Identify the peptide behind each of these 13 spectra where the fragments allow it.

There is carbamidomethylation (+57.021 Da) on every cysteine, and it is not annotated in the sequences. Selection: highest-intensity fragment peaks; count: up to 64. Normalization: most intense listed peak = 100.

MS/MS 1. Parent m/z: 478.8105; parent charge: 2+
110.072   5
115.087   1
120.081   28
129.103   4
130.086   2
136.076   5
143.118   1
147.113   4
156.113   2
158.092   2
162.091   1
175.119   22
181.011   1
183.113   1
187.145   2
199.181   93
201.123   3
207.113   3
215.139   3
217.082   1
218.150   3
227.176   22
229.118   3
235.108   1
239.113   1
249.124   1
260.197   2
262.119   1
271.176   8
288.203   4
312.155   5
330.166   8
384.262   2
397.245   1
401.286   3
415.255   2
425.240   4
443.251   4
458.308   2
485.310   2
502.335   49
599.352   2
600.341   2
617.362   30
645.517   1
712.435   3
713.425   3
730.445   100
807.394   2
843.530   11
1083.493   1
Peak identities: y1 (175.119), y2 (288.203), y3 (401.286), y4 (502.335), y5 (617.362), y6 (730.445), y7 (843.530), b2 (227.176), y1-NH3 (158.092), y2-NH3 (271.176), y3-NH3 (384.262), y4-NH3 (485.310), y5-H2O (599.352), y5-NH3 (600.341), y6-H2O (712.435), y6-NH3 (713.425), a2 (199.181), TL-CO internal (187.145), LD-CO internal (201.123), TL internal (215.139), DT internal (217.082), LD internal (229.118), LDT-H2O internal (312.155), LDT internal (330.166), ILDT internal (443.251)
Candidate sequences:
* LILDTLIR (99%)
Modified residues: none; Precursor error: -0.2 ppm; Bonds covered: 7 of 7

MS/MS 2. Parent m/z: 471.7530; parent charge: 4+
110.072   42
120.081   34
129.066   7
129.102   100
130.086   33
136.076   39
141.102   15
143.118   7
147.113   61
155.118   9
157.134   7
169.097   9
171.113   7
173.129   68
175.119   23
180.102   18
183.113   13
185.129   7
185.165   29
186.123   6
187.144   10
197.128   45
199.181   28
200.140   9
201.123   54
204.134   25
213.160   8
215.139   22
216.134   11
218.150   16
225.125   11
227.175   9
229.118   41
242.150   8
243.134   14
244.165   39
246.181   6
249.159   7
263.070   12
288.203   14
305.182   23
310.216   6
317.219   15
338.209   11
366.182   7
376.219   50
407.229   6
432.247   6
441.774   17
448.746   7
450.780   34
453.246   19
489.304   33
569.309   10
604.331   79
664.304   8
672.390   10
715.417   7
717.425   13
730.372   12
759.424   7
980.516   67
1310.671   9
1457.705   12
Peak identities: y1 (147.113), y2 (204.134), y3 (317.219), y5²⁺ (216.134), y8 (715.417), b2 (213.160), y1-H2O (129.102), y1-NH3 (130.086), y2-H2O (186.123), a2 (185.165)
Candidate sequences:
* IVGASGVVAGWGDQGVGGIGK (85%)
* anything else (15%)
Modified residues: none; Precursor error: -3.8 ppm; Bonds covered: 6 of 20

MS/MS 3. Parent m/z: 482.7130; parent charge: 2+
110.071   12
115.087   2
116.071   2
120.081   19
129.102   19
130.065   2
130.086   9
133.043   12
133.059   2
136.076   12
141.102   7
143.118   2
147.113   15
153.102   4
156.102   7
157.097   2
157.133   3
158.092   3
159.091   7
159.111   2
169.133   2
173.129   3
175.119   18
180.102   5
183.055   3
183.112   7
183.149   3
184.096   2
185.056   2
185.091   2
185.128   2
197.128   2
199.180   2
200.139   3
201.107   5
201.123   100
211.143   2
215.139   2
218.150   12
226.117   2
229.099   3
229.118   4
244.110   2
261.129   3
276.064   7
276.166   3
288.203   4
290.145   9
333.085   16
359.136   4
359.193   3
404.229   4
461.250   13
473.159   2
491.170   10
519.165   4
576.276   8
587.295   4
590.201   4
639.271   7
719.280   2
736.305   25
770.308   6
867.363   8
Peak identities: y1 (147.113), y2 (218.150), y3 (404.229), y4 (461.250), y5 (576.276), y6 (736.305), b2 (229.118), y1-H2O (129.102), y1-NH3 (130.086), y2-H2O (200.139), y6-NH3 (719.280), a2 (201.123), CD internal (276.064), CDG internal (333.085), DGW internal (359.136), CDGW internal (519.165), C(cam) immonium (133.043), W immonium (159.091)
Candidate sequences:
* DICDGWAK (95%)
Modified residues: only the fixed ones; Precursor error: -0.6 ppm; Bonds covered: 6 of 7

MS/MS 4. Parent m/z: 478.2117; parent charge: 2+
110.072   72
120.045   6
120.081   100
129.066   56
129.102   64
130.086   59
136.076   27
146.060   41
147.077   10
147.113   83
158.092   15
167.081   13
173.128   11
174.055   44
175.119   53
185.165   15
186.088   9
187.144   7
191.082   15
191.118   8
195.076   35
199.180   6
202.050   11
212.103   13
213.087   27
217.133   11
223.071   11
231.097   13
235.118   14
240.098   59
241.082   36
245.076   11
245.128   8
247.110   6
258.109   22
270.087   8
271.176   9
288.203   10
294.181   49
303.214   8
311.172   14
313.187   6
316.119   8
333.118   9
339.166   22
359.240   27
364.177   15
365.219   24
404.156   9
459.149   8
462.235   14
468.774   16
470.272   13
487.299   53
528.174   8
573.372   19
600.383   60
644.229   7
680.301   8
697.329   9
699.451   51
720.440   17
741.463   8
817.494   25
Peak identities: no assignments
Candidate sequences: no confident match

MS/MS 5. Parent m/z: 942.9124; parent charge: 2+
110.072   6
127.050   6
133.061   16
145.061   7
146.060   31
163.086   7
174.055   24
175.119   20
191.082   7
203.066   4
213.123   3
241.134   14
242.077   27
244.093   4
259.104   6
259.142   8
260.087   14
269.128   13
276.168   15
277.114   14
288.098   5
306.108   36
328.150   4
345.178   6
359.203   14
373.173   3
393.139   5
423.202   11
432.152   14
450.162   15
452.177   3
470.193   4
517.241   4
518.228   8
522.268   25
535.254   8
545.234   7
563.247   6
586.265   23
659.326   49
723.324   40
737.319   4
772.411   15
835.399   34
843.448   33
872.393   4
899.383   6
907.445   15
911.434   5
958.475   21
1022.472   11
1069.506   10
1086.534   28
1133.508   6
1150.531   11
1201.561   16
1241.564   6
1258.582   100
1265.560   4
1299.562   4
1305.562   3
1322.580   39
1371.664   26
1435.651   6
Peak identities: no assignments
Candidate sequences: no confident match

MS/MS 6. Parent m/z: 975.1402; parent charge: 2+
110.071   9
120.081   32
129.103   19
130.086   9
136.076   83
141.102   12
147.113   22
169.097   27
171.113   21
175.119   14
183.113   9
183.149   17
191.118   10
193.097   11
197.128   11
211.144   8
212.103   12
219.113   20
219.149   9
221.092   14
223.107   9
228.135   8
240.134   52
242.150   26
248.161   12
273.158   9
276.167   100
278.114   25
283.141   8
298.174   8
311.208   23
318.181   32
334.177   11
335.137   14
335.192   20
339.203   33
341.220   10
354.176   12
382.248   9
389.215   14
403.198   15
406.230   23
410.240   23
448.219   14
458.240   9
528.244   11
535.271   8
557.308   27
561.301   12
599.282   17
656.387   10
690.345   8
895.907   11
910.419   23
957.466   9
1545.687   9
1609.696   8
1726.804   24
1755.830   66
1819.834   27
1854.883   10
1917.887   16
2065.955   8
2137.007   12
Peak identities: no assignments
Candidate sequences: no reliable match

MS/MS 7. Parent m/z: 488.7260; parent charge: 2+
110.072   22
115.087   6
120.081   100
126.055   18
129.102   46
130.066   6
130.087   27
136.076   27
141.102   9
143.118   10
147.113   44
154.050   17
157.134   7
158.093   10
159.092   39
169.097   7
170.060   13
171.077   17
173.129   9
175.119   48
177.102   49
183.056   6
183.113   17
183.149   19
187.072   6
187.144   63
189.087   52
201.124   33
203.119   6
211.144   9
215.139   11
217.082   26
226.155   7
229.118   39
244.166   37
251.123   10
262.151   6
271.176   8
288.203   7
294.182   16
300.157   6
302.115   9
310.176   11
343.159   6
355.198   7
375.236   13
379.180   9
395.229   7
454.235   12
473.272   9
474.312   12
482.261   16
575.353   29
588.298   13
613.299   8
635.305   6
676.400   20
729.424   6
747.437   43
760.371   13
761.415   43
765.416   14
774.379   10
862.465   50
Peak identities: y1 (147.113), y2 (294.182), y3 (395.229), y4 (482.261), y5 (613.299), y6 (760.371), b2 (217.082), y1-H2O (129.102), y1-NH3 (130.087), a2 (189.087), F immonium (120.081)
Candidate sequences:
* SEFMSTFK (95%)
Modified residues: none; Precursor error: +0.3 ppm; Bonds covered: 6 of 7

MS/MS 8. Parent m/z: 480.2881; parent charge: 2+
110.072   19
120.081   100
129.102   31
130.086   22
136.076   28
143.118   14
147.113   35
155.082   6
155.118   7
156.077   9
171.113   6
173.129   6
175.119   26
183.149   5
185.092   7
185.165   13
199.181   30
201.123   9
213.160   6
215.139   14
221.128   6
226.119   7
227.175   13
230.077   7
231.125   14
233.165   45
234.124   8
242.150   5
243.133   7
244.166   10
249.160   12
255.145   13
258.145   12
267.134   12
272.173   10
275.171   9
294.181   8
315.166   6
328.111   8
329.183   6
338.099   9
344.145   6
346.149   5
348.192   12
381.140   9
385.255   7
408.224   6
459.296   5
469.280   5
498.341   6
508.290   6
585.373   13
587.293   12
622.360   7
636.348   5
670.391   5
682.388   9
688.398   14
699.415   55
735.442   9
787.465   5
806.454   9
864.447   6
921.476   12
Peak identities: y1 (175.119), y2 (272.173), y3 (385.255), y4 (498.341), y5 (585.373), y6 (699.415), b6 (688.398), y2-NH3 (255.145), y6-NH3 (682.388), b6-H2O (670.391), a2 (233.165), INS internal (315.166), F immonium (120.081)
Candidate sequences:
* FINSILPR (95%)
Modified residues: none; Precursor error: +1.7 ppm; Bonds covered: 6 of 7

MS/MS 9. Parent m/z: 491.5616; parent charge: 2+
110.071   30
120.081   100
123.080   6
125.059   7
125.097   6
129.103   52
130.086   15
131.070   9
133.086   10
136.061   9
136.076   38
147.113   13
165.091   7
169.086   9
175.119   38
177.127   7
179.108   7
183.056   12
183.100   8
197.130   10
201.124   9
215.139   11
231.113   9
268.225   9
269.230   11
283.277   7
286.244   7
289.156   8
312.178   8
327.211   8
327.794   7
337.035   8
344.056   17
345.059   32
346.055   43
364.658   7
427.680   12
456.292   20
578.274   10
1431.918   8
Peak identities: no assignments
Candidate sequences: no reliable match

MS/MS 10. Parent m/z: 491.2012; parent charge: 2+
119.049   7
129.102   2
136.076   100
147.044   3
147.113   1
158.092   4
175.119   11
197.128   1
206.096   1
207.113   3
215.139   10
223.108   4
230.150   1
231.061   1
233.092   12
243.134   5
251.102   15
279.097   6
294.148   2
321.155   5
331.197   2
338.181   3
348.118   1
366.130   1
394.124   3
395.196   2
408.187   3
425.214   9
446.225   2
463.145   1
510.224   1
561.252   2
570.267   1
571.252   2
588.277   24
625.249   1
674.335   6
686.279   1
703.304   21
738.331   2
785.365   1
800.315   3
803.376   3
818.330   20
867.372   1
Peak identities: y1 (175.119), y2 (338.181), y3 (425.214), y4 (588.277), y5 (703.304), y6 (818.330), b2 (279.097), b3 (394.124), y1-NH3 (158.092), y2-NH3 (321.155), y3-NH3 (408.187), y4-H2O (570.267), y4-NH3 (571.252), y5-NH3 (686.279), y6-H2O (800.315), a2 (251.102), a3 (366.130), DD internal (231.061), Y immonium (136.076)
Candidate sequences:
* YDDYSYR (98%)
Modified residues: none; Precursor error: +0.3 ppm; Bonds covered: 6 of 6

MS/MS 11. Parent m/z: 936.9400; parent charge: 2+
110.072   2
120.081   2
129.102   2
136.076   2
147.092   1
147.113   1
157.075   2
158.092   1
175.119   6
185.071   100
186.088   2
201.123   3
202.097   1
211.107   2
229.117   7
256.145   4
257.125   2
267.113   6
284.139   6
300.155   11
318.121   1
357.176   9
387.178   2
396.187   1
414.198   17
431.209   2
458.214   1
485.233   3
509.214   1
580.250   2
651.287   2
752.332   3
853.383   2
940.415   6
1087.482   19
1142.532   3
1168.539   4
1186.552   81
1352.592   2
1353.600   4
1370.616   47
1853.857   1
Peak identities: no assignments
Candidate sequences: not identified

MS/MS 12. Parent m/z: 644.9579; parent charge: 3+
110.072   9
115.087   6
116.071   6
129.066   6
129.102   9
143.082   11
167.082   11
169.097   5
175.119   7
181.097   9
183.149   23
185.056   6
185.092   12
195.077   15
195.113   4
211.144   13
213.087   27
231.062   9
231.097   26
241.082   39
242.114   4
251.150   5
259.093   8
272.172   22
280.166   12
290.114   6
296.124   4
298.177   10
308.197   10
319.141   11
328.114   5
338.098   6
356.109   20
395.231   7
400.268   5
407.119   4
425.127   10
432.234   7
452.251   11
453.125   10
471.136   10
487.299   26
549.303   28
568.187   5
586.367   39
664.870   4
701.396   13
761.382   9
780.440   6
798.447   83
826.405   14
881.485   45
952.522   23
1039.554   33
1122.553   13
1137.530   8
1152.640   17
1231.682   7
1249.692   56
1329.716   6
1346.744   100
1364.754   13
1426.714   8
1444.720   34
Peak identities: no assignments
Candidate sequences: no confident match

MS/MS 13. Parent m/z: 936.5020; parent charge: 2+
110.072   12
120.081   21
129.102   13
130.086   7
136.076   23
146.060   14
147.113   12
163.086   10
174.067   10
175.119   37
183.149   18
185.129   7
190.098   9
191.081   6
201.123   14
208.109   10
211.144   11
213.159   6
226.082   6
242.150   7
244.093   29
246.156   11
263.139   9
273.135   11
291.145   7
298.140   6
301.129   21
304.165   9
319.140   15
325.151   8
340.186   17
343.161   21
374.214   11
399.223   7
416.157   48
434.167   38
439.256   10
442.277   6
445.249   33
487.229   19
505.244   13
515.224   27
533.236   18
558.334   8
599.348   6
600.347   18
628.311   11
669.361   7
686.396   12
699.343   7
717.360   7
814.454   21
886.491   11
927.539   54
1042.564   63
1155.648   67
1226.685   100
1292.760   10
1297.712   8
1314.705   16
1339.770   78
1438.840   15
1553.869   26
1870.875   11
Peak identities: y1 (175.119), y2 (246.156), b2 (185.129), b10 (1155.648), b11 (1226.685), b12 (1297.712), y6-H2O (628.311), y7-H2O (699.343), AAEA internal (343.161)
Candidate sequences:
* AIEQTLKQRSAAEAEAR (60%)
* anything else (40%)

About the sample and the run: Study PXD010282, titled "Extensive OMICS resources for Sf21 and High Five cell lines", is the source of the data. Organisms in this study: Spodoptera frugiperda and Trichoplusia ni. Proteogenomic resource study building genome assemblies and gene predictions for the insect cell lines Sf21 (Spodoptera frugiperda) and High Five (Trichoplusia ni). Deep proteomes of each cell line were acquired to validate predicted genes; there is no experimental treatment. Enzyme: trypsin. Processing: isotope clusters collapsed and converted to charge 1; other peaks left as measured.